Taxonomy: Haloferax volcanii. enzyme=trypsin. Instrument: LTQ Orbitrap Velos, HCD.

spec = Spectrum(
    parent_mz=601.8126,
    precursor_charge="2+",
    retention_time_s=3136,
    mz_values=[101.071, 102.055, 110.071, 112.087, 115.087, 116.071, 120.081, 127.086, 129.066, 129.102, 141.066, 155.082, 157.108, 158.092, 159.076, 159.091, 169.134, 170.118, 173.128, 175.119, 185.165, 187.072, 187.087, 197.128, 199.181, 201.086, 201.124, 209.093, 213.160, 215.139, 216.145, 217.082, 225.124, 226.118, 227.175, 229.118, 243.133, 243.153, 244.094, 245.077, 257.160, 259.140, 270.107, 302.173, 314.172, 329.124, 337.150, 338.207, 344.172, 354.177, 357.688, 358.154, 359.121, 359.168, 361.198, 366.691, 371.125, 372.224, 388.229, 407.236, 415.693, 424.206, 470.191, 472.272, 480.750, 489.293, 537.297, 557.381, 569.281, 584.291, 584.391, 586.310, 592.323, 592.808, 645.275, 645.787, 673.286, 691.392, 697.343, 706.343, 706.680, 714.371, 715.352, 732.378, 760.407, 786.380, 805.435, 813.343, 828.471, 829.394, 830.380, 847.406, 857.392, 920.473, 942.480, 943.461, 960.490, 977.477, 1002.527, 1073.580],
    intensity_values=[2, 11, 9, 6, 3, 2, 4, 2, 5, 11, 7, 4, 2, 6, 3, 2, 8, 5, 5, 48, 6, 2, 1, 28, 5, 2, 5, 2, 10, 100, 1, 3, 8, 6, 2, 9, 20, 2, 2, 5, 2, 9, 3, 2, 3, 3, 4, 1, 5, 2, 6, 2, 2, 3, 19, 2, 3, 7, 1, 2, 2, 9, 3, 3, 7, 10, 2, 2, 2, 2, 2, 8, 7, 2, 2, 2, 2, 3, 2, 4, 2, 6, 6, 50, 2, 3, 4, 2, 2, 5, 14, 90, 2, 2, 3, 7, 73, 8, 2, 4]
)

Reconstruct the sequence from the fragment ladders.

Precursor m/z 601.8126, charge 2+, neutral mass 1201.611 Da.

y series, C-terminal end first, starting from the mass of water plus a proton (19.018):
y1 175.119: +156.101 = R
y2 361.198: +186.079 = W
y3 489.293: +128.095 = K
y5 732.378: +243.085 = possibly D + Q, or E + N, or G + W
y6 847.406: +115.028 = D
y7 960.490: +113.084 = L/I
y8 1073.580: +113.090 = L/I
MH+ exceeds the last y ion by 129.04, corresponding to E

The steps fix ELLD[gap 243.085]KWR, where a mass stands for residues that they leave open. Mass does not tell L from I, so L stands for either.

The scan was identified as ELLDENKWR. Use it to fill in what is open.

243.085 = EN (calculated 243.086)
Peptide mass: 1201.609 Da (calculated).

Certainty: 99%
Peak identities: 102.06 is a1+; 112.09 is imm. R-NH3; 157.11 is y1-H2O+; 158.09 is y1-NH3+; 159.09 is imm. W; 175.12 is y1+; 199.18 is int LL-CO; 201.12 is int LD-CO; 215.14 is a2+; 217.08 is int DE-CO; 225.12 is b2-H2O+; 227.18 is int LL; 229.12 is int LD; 243.13 is b2+; 244.09 is int EN; 245.08 is int DE; 302.17 is y4++; 338.21 is b3-H2O+; 344.17 is y2-NH3+; 357.69 is y5-H2O++; 359.12 is int DEN; 361.20 is y2+; 366.69 is y5++; 415.69 is y6-NH3++; 424.21 is y6++; 472.27 is y3-NH3+; 480.75 is y7++; 489.29 is y3+; 586.31 is y4-NH3+; 592.81 is p-H2O++; 714.37 is y5-H2O+; 715.35 is y5-NH3+; 732.38 is y5+; 829.39 is y6-H2O+; 830.38 is y6-NH3+; 847.41 is y6+; 942.48 is y7-H2O+; 943.46 is y7-NH3+; 960.49 is y7+; 1073.58 is y8+